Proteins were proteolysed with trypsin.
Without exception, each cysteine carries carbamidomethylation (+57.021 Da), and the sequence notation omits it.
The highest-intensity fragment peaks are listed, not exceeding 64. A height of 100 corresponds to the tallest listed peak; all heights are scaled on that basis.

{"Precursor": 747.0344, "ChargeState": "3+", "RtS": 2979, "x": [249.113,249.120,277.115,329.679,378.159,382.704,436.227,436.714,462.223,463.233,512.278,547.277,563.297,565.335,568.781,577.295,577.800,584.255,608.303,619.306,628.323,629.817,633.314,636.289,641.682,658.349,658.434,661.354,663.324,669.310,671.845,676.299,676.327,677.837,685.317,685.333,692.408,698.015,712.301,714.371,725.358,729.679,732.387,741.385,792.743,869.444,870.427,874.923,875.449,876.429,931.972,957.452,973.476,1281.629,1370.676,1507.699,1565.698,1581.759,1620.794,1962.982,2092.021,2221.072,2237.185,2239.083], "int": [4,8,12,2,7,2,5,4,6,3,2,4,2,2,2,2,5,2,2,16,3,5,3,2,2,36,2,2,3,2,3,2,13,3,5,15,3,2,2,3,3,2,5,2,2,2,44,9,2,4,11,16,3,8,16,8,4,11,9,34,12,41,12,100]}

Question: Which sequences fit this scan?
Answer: FETLQLHVGQESPDPVTDAR
Assignment confidence: almost certain

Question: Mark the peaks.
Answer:
- 2239.08: prec
- 870.43: y8
- 658.35: y6
- 1962.98: y18
- 957.45: y9
- 619.31: b5
- 1370.68: y13
- 685.33: b12^2
- 676.33: b12-H2O^2
- 277.12: b2
- 2092.02: y19
- 1581.76: b14
- 1620.79: y15
- 874.92: y16^2
- 249.12: a2
- 1507.70: y14
- 378.16: b3
- 462.22: y4
- 732.39: b6
- 714.37: b6-H2O
- 973.48: y18-NH3^2
- 633.31: b11-NH3^2
- 725.36: b13-NH3^2
- 636.29: y12^2
- 568.78: b10-NH3^2
- 577.30: b10^2
- 329.68: y6^2
- 869.44: b7
- 698.02: y19^3